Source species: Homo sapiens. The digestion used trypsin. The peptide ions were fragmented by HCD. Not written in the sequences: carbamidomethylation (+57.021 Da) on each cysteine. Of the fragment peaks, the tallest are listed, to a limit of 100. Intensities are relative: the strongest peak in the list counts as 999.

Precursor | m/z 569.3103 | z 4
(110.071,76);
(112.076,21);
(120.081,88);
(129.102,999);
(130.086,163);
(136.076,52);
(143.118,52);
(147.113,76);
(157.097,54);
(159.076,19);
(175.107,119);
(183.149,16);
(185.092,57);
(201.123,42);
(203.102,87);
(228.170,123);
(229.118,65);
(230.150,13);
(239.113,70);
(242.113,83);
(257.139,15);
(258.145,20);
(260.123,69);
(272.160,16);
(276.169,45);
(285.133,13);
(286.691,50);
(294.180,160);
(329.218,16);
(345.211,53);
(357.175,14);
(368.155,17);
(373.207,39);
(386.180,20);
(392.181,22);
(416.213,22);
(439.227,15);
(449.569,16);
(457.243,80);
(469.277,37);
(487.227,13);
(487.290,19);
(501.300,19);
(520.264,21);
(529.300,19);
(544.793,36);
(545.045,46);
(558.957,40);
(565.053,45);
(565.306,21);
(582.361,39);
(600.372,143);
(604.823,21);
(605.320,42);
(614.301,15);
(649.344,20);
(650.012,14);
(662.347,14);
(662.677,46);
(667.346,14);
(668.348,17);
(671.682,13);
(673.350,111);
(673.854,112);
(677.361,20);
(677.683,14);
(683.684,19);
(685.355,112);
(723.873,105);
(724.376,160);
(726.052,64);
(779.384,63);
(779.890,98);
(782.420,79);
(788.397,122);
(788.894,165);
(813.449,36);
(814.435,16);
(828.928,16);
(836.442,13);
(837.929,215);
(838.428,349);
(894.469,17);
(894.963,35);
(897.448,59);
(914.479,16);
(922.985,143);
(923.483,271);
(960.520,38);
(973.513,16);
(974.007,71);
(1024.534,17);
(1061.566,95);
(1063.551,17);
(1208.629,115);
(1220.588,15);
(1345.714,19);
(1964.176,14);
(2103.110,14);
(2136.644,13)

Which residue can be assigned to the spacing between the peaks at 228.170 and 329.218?
A gap of 101.048 fits threonine (T), residue mass 101.048.

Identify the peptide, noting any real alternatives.
VKTTGIVETHFTFKDLYFK (0.99)

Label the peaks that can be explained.
147.113 → y1
294.180 → y2
457.243 → y3
685.355 → y5
813.449 → y6
960.520 → y7
1061.566 → y8
1208.629 → y9
604.823 → y9^2
673.350 → y10^2
723.873 → y11^2
788.397 → y12^2
837.929 → y13^2
558.957 → y13^3
894.469 → y14^2
922.985 → y15^2
973.513 → y16^2
649.344 → y16^3
228.170 → b2
329.218 → b3
487.290 → b5
600.372 → b6
129.102 → y1-18
130.086 → y1-17
276.169 → y2-18
667.346 → y5-18
779.384 → y12-18^2
779.890 → y12-17^2
828.928 → y13-18^2
914.479 → y15-17^2
469.277 → b5-18
582.361 → b6-18
565.053 → prec-17^4
242.113 → int TTG-18
260.123 → int TTG
272.160 → int TGI
368.155 → int ETH
373.207 → int TTGI
386.180 → int THF
392.181 → int DLY
487.227 → int THFT
110.071 → imm. H
120.081 → imm. F
136.076 → imm. Y
565.306 → prec-17^4 iso1
673.854 → y10^2 iso1
724.376 → y11^2 iso1
788.894 → y12^2 iso1
838.428 → y13^2 iso1
894.963 → y14^2 iso1
923.483 → y15^2 iso1